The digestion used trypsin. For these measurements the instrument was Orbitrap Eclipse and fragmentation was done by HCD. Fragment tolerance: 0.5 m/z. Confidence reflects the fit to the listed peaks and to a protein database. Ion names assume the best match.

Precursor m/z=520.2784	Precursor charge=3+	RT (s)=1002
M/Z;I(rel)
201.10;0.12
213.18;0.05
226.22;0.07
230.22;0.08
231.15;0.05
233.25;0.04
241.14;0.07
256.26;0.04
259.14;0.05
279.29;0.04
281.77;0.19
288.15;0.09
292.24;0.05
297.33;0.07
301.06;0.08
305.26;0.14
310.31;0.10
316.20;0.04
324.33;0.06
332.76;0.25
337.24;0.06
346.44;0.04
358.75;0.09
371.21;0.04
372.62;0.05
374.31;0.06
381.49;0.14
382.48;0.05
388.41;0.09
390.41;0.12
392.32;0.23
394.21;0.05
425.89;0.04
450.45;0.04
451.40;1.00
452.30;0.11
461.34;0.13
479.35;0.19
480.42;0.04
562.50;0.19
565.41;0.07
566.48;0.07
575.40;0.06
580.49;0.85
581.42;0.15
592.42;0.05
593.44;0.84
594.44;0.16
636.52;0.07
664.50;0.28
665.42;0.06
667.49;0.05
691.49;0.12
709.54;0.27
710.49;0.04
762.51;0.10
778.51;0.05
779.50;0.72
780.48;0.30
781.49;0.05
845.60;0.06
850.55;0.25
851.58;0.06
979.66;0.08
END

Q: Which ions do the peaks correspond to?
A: 226.22 -> y1++ | 332.76 -> b4++ | 381.49 -> b5-H2O++ | 390.41 -> b5++ | 392.32 -> b1 | 425.89 -> b6++ | 451.40 -> y1 | 452.30 -> y1 M+1 | 461.34 -> b2-H2O | 479.35 -> b2 | 480.42 -> b2 M+1 | 562.50 -> y2-H2O | 565.41 -> a3 | 580.49 -> y2 | 581.42 -> y2 M+1 | 593.44 -> b3 | 594.44 -> b3 M+1 | 664.50 -> b4 | 665.42 -> b4 M+1 | 691.49 -> y3-H2O | 709.54 -> y3 | 710.49 -> y3 M+1 | 762.51 -> y4-H2O or b5-NH3 | 779.50 -> b5 | 850.55 -> b6 | 851.58 -> b6 M+1 | 979.66 -> b7

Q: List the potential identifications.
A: [TMTpro]-SSNADAEEK[TMTpro]
ID confidence: 0.99